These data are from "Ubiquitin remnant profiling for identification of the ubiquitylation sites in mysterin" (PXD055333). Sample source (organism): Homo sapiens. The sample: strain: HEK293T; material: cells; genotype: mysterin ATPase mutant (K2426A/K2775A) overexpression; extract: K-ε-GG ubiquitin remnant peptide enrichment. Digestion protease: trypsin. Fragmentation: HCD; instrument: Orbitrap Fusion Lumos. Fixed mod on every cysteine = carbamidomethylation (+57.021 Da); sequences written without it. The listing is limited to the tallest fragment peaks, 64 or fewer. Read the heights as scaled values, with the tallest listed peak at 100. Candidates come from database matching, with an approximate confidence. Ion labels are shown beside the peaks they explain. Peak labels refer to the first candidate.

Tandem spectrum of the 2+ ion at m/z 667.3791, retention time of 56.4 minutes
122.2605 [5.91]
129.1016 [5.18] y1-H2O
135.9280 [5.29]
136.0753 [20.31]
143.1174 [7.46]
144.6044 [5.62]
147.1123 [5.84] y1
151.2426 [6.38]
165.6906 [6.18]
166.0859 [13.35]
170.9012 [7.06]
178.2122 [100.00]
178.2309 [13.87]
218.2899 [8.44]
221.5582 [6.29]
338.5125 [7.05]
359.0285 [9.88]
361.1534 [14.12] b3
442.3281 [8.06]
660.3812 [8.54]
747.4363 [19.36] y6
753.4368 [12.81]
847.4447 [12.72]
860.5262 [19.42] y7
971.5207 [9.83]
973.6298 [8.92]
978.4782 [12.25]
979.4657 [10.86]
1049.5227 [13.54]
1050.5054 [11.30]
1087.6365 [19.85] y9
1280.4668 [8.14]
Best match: VM[Oxidation]NLISK[GG]LSAK [very high]
Modifications: oxidation on M2 and a diglycine remnant of ubiquitin on K7
Error: +0.1 ppm
Explained intensity: 20%
Cleavages seen: 5 of 10
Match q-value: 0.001